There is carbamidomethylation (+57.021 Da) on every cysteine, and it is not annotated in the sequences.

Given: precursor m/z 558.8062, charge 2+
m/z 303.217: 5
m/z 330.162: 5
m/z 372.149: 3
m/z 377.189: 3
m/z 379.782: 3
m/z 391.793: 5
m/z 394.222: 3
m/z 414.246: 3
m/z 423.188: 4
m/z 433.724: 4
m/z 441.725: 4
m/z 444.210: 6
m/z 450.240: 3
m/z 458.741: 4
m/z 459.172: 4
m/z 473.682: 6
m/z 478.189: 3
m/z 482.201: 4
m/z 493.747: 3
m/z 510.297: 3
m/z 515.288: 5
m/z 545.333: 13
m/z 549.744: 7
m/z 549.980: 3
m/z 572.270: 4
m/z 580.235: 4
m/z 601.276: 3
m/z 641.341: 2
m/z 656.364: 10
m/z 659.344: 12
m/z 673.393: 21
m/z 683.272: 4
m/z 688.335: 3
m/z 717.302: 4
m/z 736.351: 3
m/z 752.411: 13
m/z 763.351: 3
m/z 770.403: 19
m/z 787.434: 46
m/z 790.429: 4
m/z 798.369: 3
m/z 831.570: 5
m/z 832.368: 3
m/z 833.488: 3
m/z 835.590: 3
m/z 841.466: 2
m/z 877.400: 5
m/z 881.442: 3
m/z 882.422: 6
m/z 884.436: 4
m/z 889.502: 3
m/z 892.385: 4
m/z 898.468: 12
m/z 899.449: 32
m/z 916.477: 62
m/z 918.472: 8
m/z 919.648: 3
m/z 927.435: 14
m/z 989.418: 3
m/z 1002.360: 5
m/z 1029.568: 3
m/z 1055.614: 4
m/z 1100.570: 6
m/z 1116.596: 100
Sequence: SLENQELRK 99%
Molecular formula: C46H81N15O17
Precursor error: +3.9 ppm
Share of listed intensity explained: 64%
Bond coverage: 6 of 8
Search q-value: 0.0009
Precursor neutral mass: 1115.598 Da
Labelled peaks: y2 at 303.217, b3 at 330.162, int ENQ at 372.149, y6^2+ at 394.222, b4 at 444.210, y7-NH3^2+ at 450.240, y7^2+ at 458.741, y8^2+ at 515.288, y4 at 545.333, b5 at 572.270, y5-NH3 at 656.364, y5 at 673.393, y6-NH3 at 770.403, y6 at 787.434, y7-H2O at 898.468, y7-NH3 at 899.449, y7 at 916.477, y8 at 1029.568, prec at 1116.596

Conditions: Peptides were generated by digestion with trypsin. Spectra were acquired on timsTOF Pro.